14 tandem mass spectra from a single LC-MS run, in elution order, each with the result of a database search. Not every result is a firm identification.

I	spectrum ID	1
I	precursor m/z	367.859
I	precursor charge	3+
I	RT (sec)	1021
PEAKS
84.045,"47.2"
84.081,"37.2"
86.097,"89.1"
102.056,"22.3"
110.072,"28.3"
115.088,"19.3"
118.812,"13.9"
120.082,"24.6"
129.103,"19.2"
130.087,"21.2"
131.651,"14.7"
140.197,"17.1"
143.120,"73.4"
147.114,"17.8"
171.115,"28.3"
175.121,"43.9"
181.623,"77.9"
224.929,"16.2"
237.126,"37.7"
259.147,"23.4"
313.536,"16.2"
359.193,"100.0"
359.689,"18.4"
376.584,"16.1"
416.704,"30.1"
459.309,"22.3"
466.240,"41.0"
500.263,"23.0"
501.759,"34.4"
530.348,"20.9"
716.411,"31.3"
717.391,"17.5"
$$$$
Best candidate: VATSNRNPDK
Certainty: 90%
Next best: VAVDAEEGRR, 5%
Another sequence also explains some of the peaks.
Peak labels under the best match:
ion	m/z
y1	147.114
y4^2+	237.126
y8^2+	466.240
y9^2+	501.759
b2	171.115
b4	359.193
y1-18	129.103
y1-17	130.087
a2	143.120
immonium K-17	84.081

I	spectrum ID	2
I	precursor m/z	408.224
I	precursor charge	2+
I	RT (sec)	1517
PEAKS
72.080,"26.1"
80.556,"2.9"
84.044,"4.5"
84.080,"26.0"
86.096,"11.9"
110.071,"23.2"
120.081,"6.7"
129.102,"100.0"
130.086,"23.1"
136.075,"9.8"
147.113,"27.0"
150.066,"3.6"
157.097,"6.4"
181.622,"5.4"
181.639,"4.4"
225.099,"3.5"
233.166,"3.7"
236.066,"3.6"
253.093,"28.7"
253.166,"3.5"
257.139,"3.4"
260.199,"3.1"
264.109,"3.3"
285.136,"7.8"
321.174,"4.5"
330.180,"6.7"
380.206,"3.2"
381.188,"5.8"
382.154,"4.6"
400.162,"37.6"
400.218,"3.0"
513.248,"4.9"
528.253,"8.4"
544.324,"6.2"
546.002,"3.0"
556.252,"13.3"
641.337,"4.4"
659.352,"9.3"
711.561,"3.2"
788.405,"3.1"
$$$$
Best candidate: GVDHFIK
Certainty: 90%
Next best: n/a
Peak labels:
ion	m/z
y1	147.113
y2	260.199
y4	544.324
y5	659.352
y5^2+	330.180
b2	157.097
b5	556.252
y1-17	130.086
y5-18	641.337
y5-18^2+	321.174
a2	129.102
a5	528.253
int. DH-28	225.099
int. DH	253.093
int. HF-28	257.139
int. HF	285.136
int. DHF	400.162
int. DHFI	513.248
immonium V	72.080
immonium K-17	84.080
immonium L/I	86.096
immonium H	110.071
immonium F	120.081

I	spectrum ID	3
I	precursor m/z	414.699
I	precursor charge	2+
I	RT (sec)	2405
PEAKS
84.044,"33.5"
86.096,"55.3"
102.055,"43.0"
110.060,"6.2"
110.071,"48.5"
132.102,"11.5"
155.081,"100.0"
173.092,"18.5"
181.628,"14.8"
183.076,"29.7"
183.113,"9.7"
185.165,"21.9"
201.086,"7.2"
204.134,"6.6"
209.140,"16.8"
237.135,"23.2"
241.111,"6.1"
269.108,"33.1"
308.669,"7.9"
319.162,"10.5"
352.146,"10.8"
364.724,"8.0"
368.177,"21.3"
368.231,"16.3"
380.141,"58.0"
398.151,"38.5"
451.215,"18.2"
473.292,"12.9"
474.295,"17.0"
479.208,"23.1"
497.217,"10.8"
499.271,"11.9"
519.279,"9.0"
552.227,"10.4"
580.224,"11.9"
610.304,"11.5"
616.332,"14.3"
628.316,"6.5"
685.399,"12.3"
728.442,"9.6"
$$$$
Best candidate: EAEMHVL
Certainty: 95%
Next best: n/a
Peak labels:
ion	m/z
y1	132.102
y3	368.231
y4	499.271
y5	628.316
b2	201.086
y5-18	610.304
b2-18	183.076
b5-18	580.224
a1	102.055
a2	173.092
int. MHV	368.177
int. EMH-18	380.141
int. EMH	398.151
int. EMHV	497.217
immonium E-18	84.044
immonium L/I	86.096
immonium H	110.071

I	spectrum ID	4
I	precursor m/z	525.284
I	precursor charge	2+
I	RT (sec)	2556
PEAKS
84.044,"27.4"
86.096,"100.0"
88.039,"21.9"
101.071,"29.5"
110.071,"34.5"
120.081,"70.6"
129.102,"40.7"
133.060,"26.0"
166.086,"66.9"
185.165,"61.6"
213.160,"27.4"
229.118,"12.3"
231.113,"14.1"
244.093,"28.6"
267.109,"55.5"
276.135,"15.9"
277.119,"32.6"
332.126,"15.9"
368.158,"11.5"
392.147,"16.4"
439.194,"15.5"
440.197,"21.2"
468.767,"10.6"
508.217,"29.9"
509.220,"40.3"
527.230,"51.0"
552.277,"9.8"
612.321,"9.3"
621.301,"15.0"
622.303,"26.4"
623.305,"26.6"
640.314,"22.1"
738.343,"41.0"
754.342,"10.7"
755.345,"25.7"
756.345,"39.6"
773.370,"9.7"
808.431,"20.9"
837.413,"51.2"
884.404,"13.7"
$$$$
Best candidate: VIVGEFNSGK
Certainty: 75%
Next best: n/a
Peak labels:
ion	m/z
y5	552.277
y7	738.343
y8	837.413
b2	213.160
y1-18	129.102
a2	185.165
immonium E-18	84.044
immonium L/I	86.096
immonium F	120.081

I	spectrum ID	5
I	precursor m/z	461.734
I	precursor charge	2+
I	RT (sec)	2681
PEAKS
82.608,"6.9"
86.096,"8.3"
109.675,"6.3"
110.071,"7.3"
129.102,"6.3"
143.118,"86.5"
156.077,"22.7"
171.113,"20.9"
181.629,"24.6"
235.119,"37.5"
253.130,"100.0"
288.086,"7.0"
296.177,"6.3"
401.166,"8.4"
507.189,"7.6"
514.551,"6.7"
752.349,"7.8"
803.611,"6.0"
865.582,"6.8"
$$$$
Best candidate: AVGDDIVPH
Certainty: 65%
Next best: n/a
Peak labels:
ion	m/z
y1	156.077
y2	253.130
y7	752.349
b2	171.113
y2-18	235.119
a2	143.118
int. GDDI	401.166
immonium L/I	86.096
immonium H	110.071

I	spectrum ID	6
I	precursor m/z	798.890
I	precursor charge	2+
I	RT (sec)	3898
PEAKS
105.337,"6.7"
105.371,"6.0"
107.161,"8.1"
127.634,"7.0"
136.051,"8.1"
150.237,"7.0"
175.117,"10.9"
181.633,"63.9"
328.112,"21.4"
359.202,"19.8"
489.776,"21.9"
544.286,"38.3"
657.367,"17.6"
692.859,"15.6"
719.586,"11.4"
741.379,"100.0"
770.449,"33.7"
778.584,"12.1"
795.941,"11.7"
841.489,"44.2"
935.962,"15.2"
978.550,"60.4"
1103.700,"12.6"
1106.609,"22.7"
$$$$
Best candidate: DPDYQHALIGQPSR
Certainty: 99%
Next best: n/a
Peak labels:
ion	m/z
y1	175.117
y3	359.202
y5	544.286
y6	657.367
y7	770.449
y8	841.489
y9	978.550
y9^2+	489.776
y10	1106.609
y12^2+	692.859
y13^2+	741.379
b3	328.112

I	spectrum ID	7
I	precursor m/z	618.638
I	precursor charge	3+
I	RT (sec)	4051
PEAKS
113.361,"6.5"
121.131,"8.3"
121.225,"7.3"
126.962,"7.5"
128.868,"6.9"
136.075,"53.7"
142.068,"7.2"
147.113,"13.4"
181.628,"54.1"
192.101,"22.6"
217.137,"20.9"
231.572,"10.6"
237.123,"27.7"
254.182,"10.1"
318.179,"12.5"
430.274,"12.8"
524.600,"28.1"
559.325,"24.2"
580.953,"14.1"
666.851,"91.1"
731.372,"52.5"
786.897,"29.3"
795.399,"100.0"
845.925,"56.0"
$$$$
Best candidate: YTQEPERDYLEAAIR
Certainty: 90%
Next best: n/a
Peak labels:
ion	m/z
y4	430.274
y5	559.325
y11^2+	666.851
y12^2+	731.372
y13^2+	795.399
y14^2+	845.925
a2	237.123
immonium Y	136.075

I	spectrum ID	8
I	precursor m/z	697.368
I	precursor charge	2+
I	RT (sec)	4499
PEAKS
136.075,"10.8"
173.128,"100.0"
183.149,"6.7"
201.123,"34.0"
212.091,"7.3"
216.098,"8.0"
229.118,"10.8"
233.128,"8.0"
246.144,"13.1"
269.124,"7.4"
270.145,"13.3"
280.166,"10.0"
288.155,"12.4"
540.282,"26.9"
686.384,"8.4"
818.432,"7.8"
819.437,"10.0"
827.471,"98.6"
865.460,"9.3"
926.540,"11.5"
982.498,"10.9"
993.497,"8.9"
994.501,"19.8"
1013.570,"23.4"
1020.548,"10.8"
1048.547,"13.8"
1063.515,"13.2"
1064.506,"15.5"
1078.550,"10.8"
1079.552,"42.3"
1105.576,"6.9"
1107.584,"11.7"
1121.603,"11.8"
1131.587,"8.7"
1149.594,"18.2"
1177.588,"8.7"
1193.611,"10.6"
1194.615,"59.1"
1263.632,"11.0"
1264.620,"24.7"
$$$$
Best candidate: SLSIERPTYTNL
Certainty: 85%
Next best: n/a
Peak labels:
ion	m/z
y2	246.144
y8	993.497
y10	1193.611
b2	201.123
b3	288.155
b6	686.384
y2-17	229.118
b3-18	270.145
a2	173.128
immonium Y	136.075

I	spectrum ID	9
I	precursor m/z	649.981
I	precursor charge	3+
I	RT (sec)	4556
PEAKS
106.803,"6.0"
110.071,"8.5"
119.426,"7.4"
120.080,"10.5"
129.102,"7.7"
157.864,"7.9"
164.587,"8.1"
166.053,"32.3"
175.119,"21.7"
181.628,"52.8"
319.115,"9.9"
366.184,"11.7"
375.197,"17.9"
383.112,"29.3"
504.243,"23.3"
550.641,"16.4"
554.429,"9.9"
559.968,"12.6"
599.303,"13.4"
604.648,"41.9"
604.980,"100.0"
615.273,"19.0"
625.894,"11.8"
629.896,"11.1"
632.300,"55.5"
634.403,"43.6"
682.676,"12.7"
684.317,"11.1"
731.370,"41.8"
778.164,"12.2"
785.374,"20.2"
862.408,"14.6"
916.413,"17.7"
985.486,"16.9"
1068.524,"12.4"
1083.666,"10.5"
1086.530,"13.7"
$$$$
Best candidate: STLPKDEVDTMVQEAER
Certainty: 90%
Next best: n/a
Peak labels:
ion	m/z
y1	175.119
y3	375.197
y4	504.243
y5	632.300
y6	731.370
y6^2+	366.184
y7	862.408
b9	985.486
b10	1086.530
y5-17	615.273
b10-18	1068.524
int. PKDEVD	684.317

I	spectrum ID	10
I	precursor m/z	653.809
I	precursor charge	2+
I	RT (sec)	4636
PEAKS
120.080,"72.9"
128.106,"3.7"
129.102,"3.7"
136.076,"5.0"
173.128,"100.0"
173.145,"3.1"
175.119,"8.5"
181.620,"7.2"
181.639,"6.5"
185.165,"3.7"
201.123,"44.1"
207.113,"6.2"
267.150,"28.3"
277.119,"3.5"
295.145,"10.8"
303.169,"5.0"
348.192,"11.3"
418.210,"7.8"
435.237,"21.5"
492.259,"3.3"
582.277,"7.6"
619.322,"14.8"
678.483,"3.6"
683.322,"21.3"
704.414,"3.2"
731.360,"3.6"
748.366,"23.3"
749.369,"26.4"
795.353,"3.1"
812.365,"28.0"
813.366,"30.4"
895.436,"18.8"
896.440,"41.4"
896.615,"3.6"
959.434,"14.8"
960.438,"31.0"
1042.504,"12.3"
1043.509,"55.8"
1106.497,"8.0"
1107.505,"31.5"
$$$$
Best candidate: SIFFETM[Oxidation]PYR
Certainty: 99%
Next best: n/a
Peak labels:
ion	m/z
y1	175.119
y3	435.237
y4	582.277
y5	683.322
y6	812.365
y7	959.434
y8	1106.497
b2	201.123
b3	348.192
y3-17	418.210
y5-64	619.322
y6-64	748.366
y7-64	895.436
y8-64	1042.504
a2	173.128
int. FF-28	267.150
int. FE	277.119
int. FF	295.145
immonium F	120.080
immonium Y	136.076

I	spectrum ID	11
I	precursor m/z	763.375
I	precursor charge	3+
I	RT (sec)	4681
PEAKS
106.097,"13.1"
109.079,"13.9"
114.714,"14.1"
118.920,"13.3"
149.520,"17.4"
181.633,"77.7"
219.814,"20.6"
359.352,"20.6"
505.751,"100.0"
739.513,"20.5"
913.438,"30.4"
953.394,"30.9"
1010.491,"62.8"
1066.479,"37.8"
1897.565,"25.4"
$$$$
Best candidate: SDAAHENVELLVPPEGSVPGDR
Certainty: 60%
Next best: n/a
Peak labels:
ion	m/z
y9	913.438
y10	1010.491
y10^2+	505.751
b9	953.394
b10	1066.479

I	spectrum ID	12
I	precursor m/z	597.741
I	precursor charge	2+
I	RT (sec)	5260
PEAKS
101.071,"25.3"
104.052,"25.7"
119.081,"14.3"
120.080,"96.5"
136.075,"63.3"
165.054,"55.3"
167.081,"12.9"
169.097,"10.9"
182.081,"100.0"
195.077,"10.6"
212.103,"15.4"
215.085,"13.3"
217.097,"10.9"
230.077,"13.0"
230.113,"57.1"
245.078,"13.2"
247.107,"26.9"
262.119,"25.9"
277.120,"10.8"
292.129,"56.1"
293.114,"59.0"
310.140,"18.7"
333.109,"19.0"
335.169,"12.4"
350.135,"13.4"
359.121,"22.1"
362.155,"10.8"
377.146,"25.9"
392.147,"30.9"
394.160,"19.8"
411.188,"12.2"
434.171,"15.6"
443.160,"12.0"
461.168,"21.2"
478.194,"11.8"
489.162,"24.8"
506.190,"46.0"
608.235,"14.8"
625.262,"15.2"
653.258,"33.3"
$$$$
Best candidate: FNDEFMTQY
Certainty: 99%
Next best: n/a
Peak labels:
ion	m/z
y1	182.081
y2	310.140
y3	411.188
b2	262.119
b3	377.146
b4	506.190
b5	653.258
y2-18	292.129
y2-17	293.114
y3-17	394.160
b4-17	489.162
a4	478.194
a5	625.262
int. TQ-18	212.103
int. ND	230.077
int. TQ	230.113
int. DE	245.078
int. EF	277.120
int. NDE	359.121
int. DEF	392.147
immonium Q	101.071
immonium M	104.052
immonium F	120.080
immonium Y	136.075

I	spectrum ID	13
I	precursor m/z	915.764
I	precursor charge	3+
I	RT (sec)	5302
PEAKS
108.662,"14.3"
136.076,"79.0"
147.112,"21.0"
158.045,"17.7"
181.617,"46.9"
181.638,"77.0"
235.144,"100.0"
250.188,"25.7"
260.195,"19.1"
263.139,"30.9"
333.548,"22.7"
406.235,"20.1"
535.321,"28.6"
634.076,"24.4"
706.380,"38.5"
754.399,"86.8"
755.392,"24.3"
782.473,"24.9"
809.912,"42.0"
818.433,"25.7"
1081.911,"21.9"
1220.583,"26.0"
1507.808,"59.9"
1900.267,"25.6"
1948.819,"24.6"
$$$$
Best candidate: YVGDTGSEWDQPPEDMRPPGSIAIK
Certainty: 90%
Next best: n/a
Peak labels:
ion	m/z
y1	147.112
y2	260.195
y8	782.473
y10^2+	535.321
y14	1507.808
y14^2+	754.399
y15^2+	818.433
b2	263.139
y15-17^2+	809.912
a2	235.144
immonium Y	136.076

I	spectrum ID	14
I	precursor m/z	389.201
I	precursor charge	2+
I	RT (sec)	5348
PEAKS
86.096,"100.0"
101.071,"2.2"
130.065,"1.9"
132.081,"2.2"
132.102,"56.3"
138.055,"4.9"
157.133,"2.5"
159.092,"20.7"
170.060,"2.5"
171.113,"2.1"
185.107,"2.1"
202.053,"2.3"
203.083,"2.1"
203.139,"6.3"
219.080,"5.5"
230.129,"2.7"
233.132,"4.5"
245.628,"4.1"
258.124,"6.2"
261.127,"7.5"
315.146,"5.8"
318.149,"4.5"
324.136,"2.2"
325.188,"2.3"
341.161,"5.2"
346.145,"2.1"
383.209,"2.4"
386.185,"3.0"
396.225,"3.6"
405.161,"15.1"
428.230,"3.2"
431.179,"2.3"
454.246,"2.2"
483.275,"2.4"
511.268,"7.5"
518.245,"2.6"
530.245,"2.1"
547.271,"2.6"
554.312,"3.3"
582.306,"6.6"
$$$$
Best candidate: WAM[Oxidation]LGAL
Certainty: 98%
Next best: n/a
Peak labels:
ion	m/z
y1	132.102
y2	203.139
b2	258.124
b3	405.161
b4	518.245
b3-64	341.161
b4-64	454.246
b5-64	511.268
b6-64	582.306
a2	230.129
int. LG	171.113
int. AM[Oxidation]	219.080
int. M[Oxidation]L-28	233.132
int. M[Oxidation]L	261.127
int. M[Oxidation]LG	318.149
immonium L/I	86.096
immonium W	159.092

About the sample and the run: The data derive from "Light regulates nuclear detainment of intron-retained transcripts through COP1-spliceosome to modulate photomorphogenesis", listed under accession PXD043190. Taxonomy: Arabidopsis thaliana. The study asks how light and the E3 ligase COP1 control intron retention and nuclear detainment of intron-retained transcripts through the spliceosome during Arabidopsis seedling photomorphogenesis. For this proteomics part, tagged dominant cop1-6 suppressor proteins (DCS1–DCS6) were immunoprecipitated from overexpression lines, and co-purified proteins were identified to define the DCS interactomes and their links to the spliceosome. Sample conditions: genotype: DCS2 overexpression (YFP tag); treatment: immunoprecipitation bait DCS2 (YFP tag). Digestion enzyme: trypsin. Fragmentation: HCD; instrument: Orbitrap Fusion.